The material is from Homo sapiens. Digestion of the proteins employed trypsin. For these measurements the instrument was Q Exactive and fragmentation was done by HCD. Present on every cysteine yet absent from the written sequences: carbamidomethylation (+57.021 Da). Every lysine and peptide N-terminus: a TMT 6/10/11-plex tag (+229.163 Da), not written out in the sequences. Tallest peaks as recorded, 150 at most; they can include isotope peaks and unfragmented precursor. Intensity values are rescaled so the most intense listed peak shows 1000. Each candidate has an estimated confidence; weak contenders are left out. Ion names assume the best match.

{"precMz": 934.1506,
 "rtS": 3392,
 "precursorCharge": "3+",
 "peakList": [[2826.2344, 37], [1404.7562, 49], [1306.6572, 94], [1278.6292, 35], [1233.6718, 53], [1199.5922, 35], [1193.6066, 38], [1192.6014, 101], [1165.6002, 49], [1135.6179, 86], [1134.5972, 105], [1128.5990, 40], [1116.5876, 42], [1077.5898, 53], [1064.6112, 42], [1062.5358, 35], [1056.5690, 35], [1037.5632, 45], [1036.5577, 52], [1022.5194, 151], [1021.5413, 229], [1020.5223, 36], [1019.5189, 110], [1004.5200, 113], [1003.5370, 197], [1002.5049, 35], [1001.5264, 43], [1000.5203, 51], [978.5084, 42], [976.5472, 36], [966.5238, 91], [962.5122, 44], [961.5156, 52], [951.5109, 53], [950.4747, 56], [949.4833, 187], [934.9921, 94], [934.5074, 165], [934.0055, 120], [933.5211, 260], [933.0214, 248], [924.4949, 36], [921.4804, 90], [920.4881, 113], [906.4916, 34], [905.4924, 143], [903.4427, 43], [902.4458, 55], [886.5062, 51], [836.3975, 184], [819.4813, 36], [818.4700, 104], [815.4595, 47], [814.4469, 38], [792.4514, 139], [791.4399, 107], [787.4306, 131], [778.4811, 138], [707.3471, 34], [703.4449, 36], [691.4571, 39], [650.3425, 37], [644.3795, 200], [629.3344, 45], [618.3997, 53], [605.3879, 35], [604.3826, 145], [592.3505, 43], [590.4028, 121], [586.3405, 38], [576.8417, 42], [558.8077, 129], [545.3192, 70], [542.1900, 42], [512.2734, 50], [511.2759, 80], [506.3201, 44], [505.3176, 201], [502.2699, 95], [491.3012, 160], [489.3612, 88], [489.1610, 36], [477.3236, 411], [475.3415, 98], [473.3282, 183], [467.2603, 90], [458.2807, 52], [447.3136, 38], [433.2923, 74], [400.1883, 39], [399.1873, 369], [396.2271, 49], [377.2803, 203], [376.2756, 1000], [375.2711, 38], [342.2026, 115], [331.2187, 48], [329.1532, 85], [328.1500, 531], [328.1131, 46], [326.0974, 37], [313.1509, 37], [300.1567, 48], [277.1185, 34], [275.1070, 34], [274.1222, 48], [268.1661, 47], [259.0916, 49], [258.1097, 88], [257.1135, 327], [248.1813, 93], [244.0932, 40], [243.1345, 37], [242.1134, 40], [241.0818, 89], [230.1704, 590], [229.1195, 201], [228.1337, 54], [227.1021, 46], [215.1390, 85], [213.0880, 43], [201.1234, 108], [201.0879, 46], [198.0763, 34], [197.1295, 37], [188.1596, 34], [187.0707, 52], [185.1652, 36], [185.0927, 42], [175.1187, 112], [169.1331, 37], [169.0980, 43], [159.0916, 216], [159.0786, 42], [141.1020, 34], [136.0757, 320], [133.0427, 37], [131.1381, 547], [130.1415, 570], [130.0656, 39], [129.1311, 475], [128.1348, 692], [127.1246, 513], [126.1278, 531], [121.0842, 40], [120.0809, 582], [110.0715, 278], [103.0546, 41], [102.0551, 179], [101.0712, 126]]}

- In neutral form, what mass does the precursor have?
  2799.430 Da, from (m/z − 1.00728) × 3.

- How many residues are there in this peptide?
  It has 21 residues.

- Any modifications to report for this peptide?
  None to report.

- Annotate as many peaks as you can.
  376.2756 is y1 +K; 477.3236 is y2 +T; 590.4028 is y3 +L; 691.4571 is y4 +T; 778.4811 is y5 +S; 1036.5577 is y7 +EE; 1165.6002 is y8 +E; 458.2807 is b2 +VE; 545.3192 is b3 +S; 644.3795 is b4 +V; 791.4399 is b5 +F; 920.4881 is b6 +E; 1021.5413 is b7 +T; 1134.5972 is b8 +L; 1233.6718 is b9 +V; 1306.6572 is y10-NH3; 1003.5370 is b7-H2O; 1116.5876 is b8-H2O; 342.2026 is internal-LVE; 102.0551 is E immonium; 120.0809 is F immonium; 230.1704 is cleaved tag; 126.1278 is tag reporter; 127.1246 is tag reporter; 128.1348 is tag reporter; 129.1311 is tag reporter; 130.1415 is tag reporter; 131.1381 is tag reporter; 121.0842 is F immonium iso1; 377.2803 is y1 iso1; 1037.5632 is y7 iso1

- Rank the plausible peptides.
  1) VESVFETLVEDSAEEESTLTK [99%]

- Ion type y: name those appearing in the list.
  y1, y2, y3, y4, y5, y7 and y8.